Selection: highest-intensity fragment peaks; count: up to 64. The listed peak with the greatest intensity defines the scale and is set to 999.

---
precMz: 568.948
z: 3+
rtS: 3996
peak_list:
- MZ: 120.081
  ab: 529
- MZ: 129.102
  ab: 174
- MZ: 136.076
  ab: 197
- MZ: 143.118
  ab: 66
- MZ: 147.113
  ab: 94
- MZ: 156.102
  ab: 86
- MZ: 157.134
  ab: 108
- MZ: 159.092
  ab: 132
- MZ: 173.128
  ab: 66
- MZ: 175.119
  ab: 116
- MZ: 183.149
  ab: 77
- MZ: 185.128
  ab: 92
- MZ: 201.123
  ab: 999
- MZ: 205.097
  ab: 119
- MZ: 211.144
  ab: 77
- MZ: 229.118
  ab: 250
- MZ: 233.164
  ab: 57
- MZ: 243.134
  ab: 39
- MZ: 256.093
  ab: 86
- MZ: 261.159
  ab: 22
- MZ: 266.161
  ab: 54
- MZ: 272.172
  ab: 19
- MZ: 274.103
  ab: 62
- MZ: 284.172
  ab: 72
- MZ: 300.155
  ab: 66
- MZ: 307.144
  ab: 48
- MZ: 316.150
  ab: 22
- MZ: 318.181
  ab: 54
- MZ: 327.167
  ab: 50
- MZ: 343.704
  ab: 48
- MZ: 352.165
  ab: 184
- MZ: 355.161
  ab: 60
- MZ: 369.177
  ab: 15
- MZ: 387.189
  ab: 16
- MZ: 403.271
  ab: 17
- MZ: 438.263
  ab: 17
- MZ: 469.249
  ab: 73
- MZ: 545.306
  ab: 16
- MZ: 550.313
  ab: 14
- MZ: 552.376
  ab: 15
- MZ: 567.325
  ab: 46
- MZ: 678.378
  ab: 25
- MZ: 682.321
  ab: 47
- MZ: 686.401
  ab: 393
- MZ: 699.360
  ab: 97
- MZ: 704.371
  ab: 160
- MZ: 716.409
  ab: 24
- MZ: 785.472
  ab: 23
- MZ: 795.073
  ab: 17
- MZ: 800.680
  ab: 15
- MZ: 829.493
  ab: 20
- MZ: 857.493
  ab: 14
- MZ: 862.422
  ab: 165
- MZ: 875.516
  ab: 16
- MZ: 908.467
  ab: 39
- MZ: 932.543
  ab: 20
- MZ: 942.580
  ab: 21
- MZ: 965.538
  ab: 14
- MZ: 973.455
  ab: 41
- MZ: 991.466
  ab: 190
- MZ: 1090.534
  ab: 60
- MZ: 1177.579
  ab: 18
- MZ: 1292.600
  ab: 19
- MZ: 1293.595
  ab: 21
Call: DIIADSVEYMVNAHK
How sure: 99%
Other contenders: none
Modifications: none
Chemical formula: C74H117N19O25S
Intensity explained: 49%
Bond coverage: 11 of 14
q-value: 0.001
Precursor neutral mass: 1703.822 Da
Fragment ions: y1-H2O (129.10) | imm. Y (136.08) | y1 (147.11) | a2 (201.12) | b2 (229.12) | internal ADS-H2O (256.09) | y2-H2O (266.16) | internal ADS (274.10) | y2 (284.17) | internal IAD (300.16) | internal SVE (316.15) | internal IADS (387.19) | y4 (469.25) | y12++ (682.32) | y6 (699.36) | y7 (862.42) | y8-H2O (973.46) | y8 (991.47) | y9 (1090.53) | y10 (1177.58) | y11 (1292.60) | y11 M+1 (1293.60)

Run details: For digestion, trypsin was used. Measured on Q Exactive HF.